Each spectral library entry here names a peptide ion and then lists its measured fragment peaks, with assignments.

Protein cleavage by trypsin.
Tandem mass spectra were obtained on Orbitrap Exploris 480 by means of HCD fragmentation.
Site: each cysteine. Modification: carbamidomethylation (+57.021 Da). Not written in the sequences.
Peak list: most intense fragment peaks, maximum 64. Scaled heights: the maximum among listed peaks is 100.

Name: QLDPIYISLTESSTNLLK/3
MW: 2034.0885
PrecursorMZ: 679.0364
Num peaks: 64
101.07 12 a1
102.06 12 imm(E)
104.05 34
120.08 20
129.10 10 y1-H2O
136.08 28 imm(Y)
147.11 17 y1
171.11 7
173.13 100
175.09 10
175.12 17
183.11 8
183.15 9
197.13 12
199.11 8
201.12 73
211.14 8
215.14 8
217.14 24
242.15 12 b2
245.13 12
260.20 7 y2
274.19 8
279.13 17
284.16 8
287.14 8
318.11 26
332.16 22
346.18 10
357.18 7 b3
374.21 7 PIY internal
403.20 10
500.22 7
518.23 10
550.29 9 b5-NH3
557.83 36
567.31 16 b5
588.37 7 y5
630.35 44
675.40 10 y6
690.38 14
712.37 8 b6-H2O
729.42 60
730.38 33 b6
762.44 40 y7
803.46 19
842.51 36
843.47 10 b7
874.46 7 y8-NH3
891.48 33 y8
912.48 13 b8-H2O
916.55 13
930.49 11 b8
957.54 83
992.52 37 y9
993.54 18
1016.54 7
1017.58 10
1028.57 88
1105.60 7 y10
1114.65 34
1159.61 91
1174.63 7 y11-H2O
1192.65 10 y11
Est. probability: 99%